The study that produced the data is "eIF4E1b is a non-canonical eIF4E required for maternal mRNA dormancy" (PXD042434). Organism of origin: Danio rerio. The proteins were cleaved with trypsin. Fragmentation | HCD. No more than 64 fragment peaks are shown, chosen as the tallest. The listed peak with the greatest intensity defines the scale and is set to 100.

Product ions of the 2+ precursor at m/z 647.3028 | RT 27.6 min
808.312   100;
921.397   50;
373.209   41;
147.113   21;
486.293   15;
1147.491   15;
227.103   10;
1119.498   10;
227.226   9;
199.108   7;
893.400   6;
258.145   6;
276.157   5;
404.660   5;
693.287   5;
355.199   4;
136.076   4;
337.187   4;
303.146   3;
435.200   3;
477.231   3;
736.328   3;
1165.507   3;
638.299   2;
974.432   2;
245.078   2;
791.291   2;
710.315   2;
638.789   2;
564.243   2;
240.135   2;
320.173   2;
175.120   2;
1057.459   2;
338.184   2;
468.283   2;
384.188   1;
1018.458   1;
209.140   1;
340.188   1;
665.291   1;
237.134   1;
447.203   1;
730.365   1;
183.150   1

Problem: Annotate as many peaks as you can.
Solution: 147.113 = y1 +K | 276.157 = y2 +E | 373.209 = y3 +P | 486.293 = y4 +L | 730.365 = y6 +ED | 974.432 = y8 +DE | 320.173 = b2 +YR | 435.200 = b3 +D | 564.243 = b4 +E | 693.287 = b5 +E | 808.312 = b6 +D | 404.660 = b6^2+ | 921.397 = b7 +L | 1018.458 = b8 +P | 1147.491 = b9 +E | 258.145 = y2-H2O | 355.199 = y3-H2O | 468.283 = y4-H2O | 303.146 = b2-NH3 | 791.291 = b6-NH3 | 665.291 = a5 | 893.400 = a7 | 1119.498 = a9 | 638.299 = precursor-H2O^2+ | 638.789 = precursor-NH3^2+ | 199.108 = int. PE-CO | 227.103 = int. PE | 245.078 = int. DE | 340.188 = int. LPE | 136.076 = immonium Y

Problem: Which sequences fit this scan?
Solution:
1) YRDEEDLPEK	0.99

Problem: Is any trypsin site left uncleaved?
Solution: Number missed: 1, directly after R2.

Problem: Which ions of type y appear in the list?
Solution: y1, y2, y3, y4, y6 and y8.